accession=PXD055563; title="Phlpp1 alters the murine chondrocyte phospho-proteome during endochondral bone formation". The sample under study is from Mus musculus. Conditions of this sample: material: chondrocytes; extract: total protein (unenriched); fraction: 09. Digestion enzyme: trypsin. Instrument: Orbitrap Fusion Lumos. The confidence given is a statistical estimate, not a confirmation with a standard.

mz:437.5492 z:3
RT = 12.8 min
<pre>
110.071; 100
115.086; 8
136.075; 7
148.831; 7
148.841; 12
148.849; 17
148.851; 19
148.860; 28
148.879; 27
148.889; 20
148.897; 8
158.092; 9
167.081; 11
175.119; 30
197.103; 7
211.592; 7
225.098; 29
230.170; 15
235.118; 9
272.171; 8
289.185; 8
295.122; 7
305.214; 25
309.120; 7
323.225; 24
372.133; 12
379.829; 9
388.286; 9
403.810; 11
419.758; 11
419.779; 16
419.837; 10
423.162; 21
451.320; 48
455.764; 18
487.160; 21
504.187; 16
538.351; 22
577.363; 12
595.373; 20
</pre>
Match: HSM(ox)DQTGSK(tmtpro) (firm)
Modifications: oxidation on M3 and a TMTpro tag on K9 | Theoretical neutral mass: 1309.6257 Da | Error: +0.0 ppm | Species: Mus musculus | Precursor neutral mass: 1309.626 Da
Fragment annotation: [(110.071, "imm(H)"), (197.103, "a2"), (225.098, "b2"), (289.185, "y3-H2O++"), (305.214, "intact tag"), (372.133, "b3"), (423.162, "b4-CH4SO"), (451.320, "y1"), (487.160, "b4"), (538.351, "y2"), (577.363, "y3-H2O"), (595.373, "y3")]